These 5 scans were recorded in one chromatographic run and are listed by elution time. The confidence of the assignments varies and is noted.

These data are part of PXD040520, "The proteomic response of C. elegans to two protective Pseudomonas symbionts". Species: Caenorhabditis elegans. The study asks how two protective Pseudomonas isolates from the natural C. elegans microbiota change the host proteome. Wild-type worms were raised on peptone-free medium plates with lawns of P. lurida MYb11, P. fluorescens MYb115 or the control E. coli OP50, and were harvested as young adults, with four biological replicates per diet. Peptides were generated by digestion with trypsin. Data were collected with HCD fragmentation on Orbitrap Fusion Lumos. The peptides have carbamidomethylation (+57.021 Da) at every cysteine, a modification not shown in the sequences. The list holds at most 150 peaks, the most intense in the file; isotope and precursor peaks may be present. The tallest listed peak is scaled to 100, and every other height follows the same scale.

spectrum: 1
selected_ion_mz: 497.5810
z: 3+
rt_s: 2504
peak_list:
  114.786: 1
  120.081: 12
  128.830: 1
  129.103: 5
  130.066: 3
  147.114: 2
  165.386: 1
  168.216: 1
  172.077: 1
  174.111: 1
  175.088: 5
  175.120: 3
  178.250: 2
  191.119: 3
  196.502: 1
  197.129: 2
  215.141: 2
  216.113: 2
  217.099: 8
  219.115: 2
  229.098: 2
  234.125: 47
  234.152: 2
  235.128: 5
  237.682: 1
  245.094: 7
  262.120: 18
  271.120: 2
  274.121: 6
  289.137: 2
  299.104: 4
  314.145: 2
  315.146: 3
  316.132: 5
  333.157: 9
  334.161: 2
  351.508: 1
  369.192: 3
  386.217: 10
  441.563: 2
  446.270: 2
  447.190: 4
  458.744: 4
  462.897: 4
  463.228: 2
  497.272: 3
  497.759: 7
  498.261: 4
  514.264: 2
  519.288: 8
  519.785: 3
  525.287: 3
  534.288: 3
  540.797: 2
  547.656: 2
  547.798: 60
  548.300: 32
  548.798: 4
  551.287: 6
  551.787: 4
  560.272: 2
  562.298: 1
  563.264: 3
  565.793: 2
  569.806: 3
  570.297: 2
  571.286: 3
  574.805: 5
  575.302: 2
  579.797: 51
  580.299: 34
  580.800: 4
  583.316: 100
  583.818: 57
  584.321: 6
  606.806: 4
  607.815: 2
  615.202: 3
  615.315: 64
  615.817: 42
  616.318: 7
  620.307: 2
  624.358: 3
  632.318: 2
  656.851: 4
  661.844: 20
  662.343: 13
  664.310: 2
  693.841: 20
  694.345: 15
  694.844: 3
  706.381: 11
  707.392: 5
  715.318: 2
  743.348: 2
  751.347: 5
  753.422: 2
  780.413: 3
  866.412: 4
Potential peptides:
1) NFAGGQQM(+15.99)VRPGGR (confidence 0.99)
Molecular formula: C61H99N23O19S
Precursor mass error: +0.2 ppm
Neutral mass: 1489.721 Da
Marked peaks:
583.316,y(12)-CH4SO++
615.315,y(12)++
547.798,y(11)-CH4SO++
583.818,y(12)-CH4SO++ 13C
579.797,y(11)++
234.125,a(2)+
615.817,y(12)++ 13C
580.299,y(11)++ 13C
548.300,y(11)-CH4SO++ 13C
262.120,b(2)+
120.081,imm F
386.217,y(4)+
333.157,b(3)+
519.288,y(10)-CH4SO++
616.318,y(12)++ 13C2
245.094,b(2)-NH3+
584.321,y(12)-CH4SO++ 13C2
551.287,y(10)++
235.128,a(2)+ 13C
316.132,b(3)-NH3+
580.800,y(11)++ 13C2
548.798,y(11)-CH4SO++ 13C2
551.787,y(10)++ 13C
458.744,y(8)++
606.806,y(12)-NH3++
624.358,y(6)-NH3+
525.287,y(5)-NH3+
571.286,y(11)-NH3++
369.192,y(4)-NH3+
191.119,internal-FA-CO
519.785,y(10)-CH4SO++ 13C
315.146,b(3)-H2O+
175.120,y(1)+
219.115,internal-FA
514.264,y(9)-NH3++
314.145,internal-GQQ
334.161,b(3)+ 13C

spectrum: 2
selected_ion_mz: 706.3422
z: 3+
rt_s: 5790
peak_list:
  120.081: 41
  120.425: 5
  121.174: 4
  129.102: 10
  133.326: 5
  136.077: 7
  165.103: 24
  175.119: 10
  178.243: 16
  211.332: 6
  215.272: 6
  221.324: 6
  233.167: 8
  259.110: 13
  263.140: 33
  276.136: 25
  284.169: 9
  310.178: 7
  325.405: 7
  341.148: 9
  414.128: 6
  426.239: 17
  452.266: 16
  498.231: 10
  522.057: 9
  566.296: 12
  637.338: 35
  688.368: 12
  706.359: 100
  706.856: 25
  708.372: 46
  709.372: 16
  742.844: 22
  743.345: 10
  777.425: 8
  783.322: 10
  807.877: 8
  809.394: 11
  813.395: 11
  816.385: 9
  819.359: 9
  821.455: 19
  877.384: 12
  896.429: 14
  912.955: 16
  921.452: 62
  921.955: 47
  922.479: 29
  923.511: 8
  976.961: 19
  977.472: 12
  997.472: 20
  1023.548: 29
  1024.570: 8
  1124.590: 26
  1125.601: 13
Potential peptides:
1) FQSSNDADKTTTLAAYVER (confidence 0.90)
Molecular formula: C90H141N25O34
Precursor mass error: -1.2 ppm
From protein: Endoplasmin homolog (enpl-1, Q22235)
Neutral mass: 2116.005 Da
Marked peaks:
921.452,y(17)++
921.955,y(17)++ 13C
708.372,y(6)+
120.081,imm F
637.338,y(5)+
263.140,internal-YV
1023.548,y(9)+
1124.590,y(10)+
276.136,b(2)+
976.961,y(18)-NH3++
821.455,y(7)+
709.372,y(6)+ 13C
259.110,b(2)-NH3+
1125.601,y(10)+ 13C
566.296,y(4)+
175.119,y(1)+
136.077,imm Y

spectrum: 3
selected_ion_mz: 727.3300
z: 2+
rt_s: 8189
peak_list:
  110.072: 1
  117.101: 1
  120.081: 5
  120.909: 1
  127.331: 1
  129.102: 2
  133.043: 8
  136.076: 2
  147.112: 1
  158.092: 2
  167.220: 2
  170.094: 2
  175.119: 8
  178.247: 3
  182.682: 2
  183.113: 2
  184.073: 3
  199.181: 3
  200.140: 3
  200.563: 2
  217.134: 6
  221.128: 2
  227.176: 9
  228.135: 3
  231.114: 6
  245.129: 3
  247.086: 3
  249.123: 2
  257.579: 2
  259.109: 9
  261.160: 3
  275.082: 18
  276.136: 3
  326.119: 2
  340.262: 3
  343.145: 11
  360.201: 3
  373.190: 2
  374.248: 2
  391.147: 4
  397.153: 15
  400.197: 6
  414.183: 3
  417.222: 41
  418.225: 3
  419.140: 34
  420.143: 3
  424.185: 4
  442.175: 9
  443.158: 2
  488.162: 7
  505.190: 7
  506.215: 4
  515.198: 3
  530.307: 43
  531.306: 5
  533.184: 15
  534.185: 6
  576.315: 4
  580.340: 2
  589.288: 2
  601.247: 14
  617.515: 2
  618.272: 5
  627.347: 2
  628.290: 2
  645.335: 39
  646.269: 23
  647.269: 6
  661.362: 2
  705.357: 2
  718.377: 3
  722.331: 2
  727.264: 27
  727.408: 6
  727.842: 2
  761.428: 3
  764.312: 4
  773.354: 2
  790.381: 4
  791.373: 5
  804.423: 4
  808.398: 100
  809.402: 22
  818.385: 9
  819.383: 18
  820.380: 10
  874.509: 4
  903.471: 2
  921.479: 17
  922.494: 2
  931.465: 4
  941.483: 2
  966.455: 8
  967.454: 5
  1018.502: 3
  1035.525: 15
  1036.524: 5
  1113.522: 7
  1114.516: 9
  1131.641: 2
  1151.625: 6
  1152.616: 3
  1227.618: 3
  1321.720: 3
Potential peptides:
1) (-17.03)-QFCNIYDIGGQR (confidence 0.99)
Molecular formula: C63H92N18O20S
Precursor mass error: -0.1 ppm
Neutral mass: 1452.645 Da
Marked peaks:
808.398,y(7)+
530.307,y(5)+
417.222,y(4)+
645.335,y(6)+
419.140,b(3)+
646.269,b(5)+
809.402,y(7)+ 13C
275.082,internal-CN
921.479,y(8)+
1035.525,y(9)+
533.184,b(4)+
259.109,b(2)+
133.043,imm C(cam)
175.119,y(1)+
505.190,a(4)+
647.269,b(5)+ 13C
231.114,a(2)+
534.185,b(4)+ 13C
400.197,y(4)-NH3+
618.272,a(5)+
531.306,y(5)+ 13C
791.373,y(7)-NH3+
1036.524,y(9)+ 13C
120.081,imm F
391.147,a(3)+
790.381,y(7)-H2O+
200.140,internal-NI-CO
420.143,b(3)+ 13C
360.201,y(3)+
418.225,y(4)+ 13C
1018.502,y(9)-NH3+
247.086,internal-CN-CO
228.135,internal-NI
903.471,y(8)-H2O+
136.076,imm Y
158.092,y(1)-NH3+

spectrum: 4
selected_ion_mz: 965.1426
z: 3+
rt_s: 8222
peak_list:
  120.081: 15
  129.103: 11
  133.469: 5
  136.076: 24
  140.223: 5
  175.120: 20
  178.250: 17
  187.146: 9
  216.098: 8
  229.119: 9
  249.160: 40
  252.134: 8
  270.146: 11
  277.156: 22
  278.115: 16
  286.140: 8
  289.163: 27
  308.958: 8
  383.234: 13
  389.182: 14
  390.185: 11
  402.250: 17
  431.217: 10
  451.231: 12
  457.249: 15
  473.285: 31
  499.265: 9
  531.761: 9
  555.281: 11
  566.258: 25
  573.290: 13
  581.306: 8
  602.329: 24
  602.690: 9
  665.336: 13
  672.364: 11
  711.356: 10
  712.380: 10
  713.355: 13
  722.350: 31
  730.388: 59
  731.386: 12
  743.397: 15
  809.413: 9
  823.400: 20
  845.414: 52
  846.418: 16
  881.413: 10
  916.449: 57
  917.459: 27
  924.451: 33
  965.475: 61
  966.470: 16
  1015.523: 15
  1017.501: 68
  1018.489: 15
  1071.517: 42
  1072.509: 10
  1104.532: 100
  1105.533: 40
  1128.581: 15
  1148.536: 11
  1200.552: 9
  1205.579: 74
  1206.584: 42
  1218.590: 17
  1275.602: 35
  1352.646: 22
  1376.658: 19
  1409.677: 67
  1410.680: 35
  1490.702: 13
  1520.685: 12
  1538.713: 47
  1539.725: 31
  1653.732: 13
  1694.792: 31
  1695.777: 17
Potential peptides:
1) VSTIEAAATGNLAGVEGFTSTADQEALNR (confidence 0.99)
Molecular formula: C121H197N35O47
Precursor mass error: -1.4 ppm
From protein: DNA replication licensing factor mcm-5 (mcm-5, Q21902)
Neutral mass: 2892.406 Da
Marked peaks:
1104.532,y(10)+
1205.579,y(11)+
1017.501,y(9)+
1409.677,y(13)+
730.388,y(6)+
916.449,y(8)+
845.414,y(7)+
1538.713,y(14)+
1206.584,y(11)+ 13C
1105.533,y(10)+ 13C
1410.680,y(13)+ 13C
473.285,y(4)+
1539.725,y(14)+ 13C
1694.792,y(16)+
289.163,y(2)+
917.459,y(8)+ 13C
602.329,y(5)+
1352.646,y(12)+
175.120,y(1)+
402.250,y(3)+
846.418,y(7)+ 13C
120.081,imm F
743.397,b(8)+
383.234,b(4)-H2O+
713.355,y(6)-NH3+
731.386,y(6)+ 13C
672.364,b(7)+
270.146,b(3)-H2O+
712.380,y(6)-H2O+
431.217,internal-STIE
229.119,internal-VE
286.140,internal-GVE

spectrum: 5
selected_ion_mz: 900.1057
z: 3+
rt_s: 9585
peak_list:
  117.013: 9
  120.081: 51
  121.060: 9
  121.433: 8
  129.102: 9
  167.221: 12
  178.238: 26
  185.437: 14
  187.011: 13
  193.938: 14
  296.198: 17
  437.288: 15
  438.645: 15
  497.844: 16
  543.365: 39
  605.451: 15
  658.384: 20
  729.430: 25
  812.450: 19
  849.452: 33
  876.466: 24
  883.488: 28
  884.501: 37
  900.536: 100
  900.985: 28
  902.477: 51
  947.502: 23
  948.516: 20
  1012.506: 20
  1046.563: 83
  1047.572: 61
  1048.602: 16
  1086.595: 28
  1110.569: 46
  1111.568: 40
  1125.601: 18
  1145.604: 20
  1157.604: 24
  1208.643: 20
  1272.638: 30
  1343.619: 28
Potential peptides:
1) LSLADAGDGLEDANFVYAM(+15.99)ADAAILR (confidence 0.60)
2) something else (confidence 0.40)
Neutral mass: 2697.295 Da
Marked peaks:
1046.563,y(10)-CH4SO+
1047.572,y(10)-CH4SO+ 13C
120.081,imm F
1110.569,y(10)+
1111.568,y(10)+ 13C
543.365,y(5)+
729.430,y(7)+
876.466,y(8)+
947.502,y(9)+
296.198,b(3)-H2O+